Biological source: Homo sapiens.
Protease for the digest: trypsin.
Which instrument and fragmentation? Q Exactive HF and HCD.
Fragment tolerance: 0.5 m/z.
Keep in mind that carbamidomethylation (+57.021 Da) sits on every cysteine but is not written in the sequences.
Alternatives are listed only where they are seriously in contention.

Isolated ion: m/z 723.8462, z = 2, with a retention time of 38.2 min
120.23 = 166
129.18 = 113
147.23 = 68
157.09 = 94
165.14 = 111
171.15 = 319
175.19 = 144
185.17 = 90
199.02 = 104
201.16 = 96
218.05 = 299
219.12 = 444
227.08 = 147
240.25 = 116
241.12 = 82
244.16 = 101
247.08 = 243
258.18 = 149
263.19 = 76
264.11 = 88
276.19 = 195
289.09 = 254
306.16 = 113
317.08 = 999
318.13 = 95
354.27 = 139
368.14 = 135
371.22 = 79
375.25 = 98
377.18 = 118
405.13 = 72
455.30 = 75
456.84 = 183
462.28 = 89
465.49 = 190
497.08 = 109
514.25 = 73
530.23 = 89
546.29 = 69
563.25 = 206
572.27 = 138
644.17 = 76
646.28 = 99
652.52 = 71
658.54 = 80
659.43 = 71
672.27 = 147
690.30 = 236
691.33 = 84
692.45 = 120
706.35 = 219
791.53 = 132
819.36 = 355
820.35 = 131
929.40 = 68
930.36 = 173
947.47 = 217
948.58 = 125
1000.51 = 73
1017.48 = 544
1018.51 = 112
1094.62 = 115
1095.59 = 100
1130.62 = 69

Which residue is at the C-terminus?
Lysine [K].

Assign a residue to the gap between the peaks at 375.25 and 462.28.
The observed gap, 87.03, agrees with the residue mass of serine (S), 87.03.

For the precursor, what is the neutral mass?
M = (m/z − 1.00728) × 2 = 1445.678 Da.

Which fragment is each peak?
147.23 (y1), 318.13 (y3), 375.25 (y4), 462.28 (y5), 563.25 (y6), 692.45 (y7), 1017.48 (y10), 1130.62 (y11), 218.05 (b2), 317.08 (b3), 129.18 (y1-H2O), 244.16 (y2-NH3), 546.29 (y6-NH3), 1000.51 (y10-NH3), 289.09 (a3), 1018.51 (y10 13C)

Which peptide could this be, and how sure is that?
  CGVIPEVETSGGNK [confident, 99%]

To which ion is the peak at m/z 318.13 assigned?
The peak at m/z 318.13 is y3: the last 3 residues (GNK), charge 1+.

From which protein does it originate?
Transmembrane protein 184A (TMEM184A, Q6ZMB5), residues 281 to 294.

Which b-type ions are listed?
b2 and b3.

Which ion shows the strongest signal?
m/z 317.08: b3, the first 3 residues (CGV), charge 1+.